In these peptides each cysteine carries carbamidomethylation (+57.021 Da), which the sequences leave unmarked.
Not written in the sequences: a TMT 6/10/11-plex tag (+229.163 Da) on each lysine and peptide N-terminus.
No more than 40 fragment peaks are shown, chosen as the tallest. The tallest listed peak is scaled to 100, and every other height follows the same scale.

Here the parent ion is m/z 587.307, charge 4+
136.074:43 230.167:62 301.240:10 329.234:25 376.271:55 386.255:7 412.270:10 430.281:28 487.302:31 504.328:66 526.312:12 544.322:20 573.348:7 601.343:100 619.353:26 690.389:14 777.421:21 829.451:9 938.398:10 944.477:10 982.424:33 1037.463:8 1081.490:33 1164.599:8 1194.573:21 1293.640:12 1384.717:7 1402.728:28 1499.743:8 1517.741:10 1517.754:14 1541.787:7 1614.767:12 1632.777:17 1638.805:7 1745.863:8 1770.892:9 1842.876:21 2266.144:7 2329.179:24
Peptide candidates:
#1 VTNGLDDVIVYLSADQK + a calcium ion in place of two protons (+37.947 Da) (site open)	very likely
Protein match: RRM domain-containing protein (NEMVEDRAFT_v1g209974, A7SC28)
Observed mass: 2345.199 Da
Interpreted peaks:
136.074 43 Imm-Y
230.167 62 cleaved tag
301.240 10 a1
329.234 25 b1
376.271 55 y1
386.255 7 ?
412.270 10 b2-H2O
430.281 28 b2
487.302 31 y2-NH3
504.328 66 y2
526.312 12 b3-H2O
544.322 20 b3
573.348 7 a4
601.343 100 b4
619.353 26 y3
690.389 14 y4
777.421 21 y5
829.451 9 b6
938.398 10 ?
944.477 10 ?
982.424 33 b7
1037.463 8 ?
1081.490 33 b8
1164.599 8 ?
1194.573 21 b9
1293.640 12 b10
1384.717 7 ?
1402.728 28 ?
1499.743 8 y11-H2O
1517.741 10 ?
1517.754 14 y11
1541.787 7 ?
1614.767 12 y12-H2O
1632.777 17 y12
1638.805 7 b13-H2O
1745.863 8 y13
1770.892 9 ?
1842.876 21 b15
2266.144 7 ?
2329.179 24 ?

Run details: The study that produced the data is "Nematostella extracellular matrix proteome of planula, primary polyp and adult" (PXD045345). The sample comes from Nematostella vectensis. Recorded for this sample: material: decellularized mesoglea (extracellular matrix). Protein cleavage by trypsin. Spectra from Q Exactive.